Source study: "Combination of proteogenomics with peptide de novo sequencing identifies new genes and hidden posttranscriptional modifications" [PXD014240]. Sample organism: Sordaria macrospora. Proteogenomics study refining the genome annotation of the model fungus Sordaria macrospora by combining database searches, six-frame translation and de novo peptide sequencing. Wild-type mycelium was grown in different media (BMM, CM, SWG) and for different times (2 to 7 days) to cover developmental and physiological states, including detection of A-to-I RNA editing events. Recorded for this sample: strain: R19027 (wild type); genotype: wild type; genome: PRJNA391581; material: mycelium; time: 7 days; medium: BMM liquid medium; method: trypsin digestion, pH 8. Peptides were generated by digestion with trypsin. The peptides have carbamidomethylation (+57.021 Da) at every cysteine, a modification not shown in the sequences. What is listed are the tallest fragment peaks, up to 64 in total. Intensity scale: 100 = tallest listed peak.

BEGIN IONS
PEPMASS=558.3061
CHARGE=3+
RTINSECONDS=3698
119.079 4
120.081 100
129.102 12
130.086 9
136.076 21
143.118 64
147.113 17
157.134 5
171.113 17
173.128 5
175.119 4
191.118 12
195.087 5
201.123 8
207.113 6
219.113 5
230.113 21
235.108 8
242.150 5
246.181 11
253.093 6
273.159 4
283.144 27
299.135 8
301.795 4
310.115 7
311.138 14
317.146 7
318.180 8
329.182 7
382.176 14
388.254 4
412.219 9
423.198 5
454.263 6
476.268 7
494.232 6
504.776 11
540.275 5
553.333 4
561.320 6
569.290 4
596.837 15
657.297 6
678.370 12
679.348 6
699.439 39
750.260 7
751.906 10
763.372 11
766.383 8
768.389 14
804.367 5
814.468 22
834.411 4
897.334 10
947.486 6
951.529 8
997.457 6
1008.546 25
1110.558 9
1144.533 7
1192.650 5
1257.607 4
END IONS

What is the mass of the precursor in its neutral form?
1671.896 Da, the result of (m/z minus 1.00728) times 3.

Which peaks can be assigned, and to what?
{"F immonium": 120.081, "y1-H2O": 129.102, "y1-NH3": 130.086, "Y immonium": 136.076, "a2": 143.118, "y1": 147.113, "b2": 171.113, "internal GH": 195.087, "internal YA-CO": 207.113, "internal YA": 235.108, "internal AIG": 242.150, "y2": 246.181, "internal HD": 253.093, "internal FY-CO": 283.144, "internal GHD": 310.115, "internal FY": 311.138, "b3": 318.180, "internal FYA": 382.176, "internal IGHD": 423.198, "internal PATAL": 454.263, "y9++": 476.268, "y10++": 504.776, "internal PATALV": 553.333, "y11++": 561.320, "y12++": 596.837, "y13++": 678.370, "y7": 699.439, "y14++": 751.906, "y8": 814.468, "y9": 951.529, "y10": 1008.546}

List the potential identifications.
1) GLFYAIGHDPATALVK	confident, 99%

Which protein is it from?
Thioredoxin reductase (SMACR_01623, A0A8S9A557), residues 242 to 257.

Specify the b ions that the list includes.
b2 and b3.